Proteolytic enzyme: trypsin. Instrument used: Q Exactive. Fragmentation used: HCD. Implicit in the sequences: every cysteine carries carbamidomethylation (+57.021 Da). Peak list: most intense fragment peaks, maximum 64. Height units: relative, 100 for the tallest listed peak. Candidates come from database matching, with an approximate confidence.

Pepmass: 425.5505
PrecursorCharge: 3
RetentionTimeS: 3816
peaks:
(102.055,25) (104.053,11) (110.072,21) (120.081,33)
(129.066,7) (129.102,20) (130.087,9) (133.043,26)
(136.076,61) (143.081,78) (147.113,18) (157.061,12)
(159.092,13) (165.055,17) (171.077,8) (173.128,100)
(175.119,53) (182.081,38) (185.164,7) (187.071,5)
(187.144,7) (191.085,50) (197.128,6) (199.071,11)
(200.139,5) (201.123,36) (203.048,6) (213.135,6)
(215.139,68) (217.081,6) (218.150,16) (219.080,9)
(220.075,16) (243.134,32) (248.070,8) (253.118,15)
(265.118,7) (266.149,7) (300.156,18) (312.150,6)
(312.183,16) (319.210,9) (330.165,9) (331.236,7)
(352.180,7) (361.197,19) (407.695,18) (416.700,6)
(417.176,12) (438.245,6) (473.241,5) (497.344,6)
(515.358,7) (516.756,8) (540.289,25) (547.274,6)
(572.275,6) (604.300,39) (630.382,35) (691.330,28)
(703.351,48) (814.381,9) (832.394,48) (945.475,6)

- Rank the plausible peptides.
  1. IESLEYDLHR (confidence 99%)

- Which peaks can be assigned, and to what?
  [(102.055, "imm E"), (110.072, "imm H"), (136.076, "imm Y"), (175.119, "y1"), (213.135, "y3^2"), (215.139, "a2"), (243.134, "b2"), (330.165, "b3"), (352.180, "y5^2"), (407.695, "y6-H2O^2"), (416.700, "y6^2"), (473.241, "y7^2"), (516.756, "y8^2"), (540.289, "y4"), (572.275, "y9-H2O^2"), (703.351, "y5"), (814.381, "y6-H2O"), (832.394, "y6"), (945.475, "y7")]

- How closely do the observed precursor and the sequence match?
  Against the calculated m/z of 425.5507, the error is -0.5 ppm.

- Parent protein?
  Uncharacterized protein (NEMVEDRAFT_v1g63023, A7RM94), residues 144 to 153.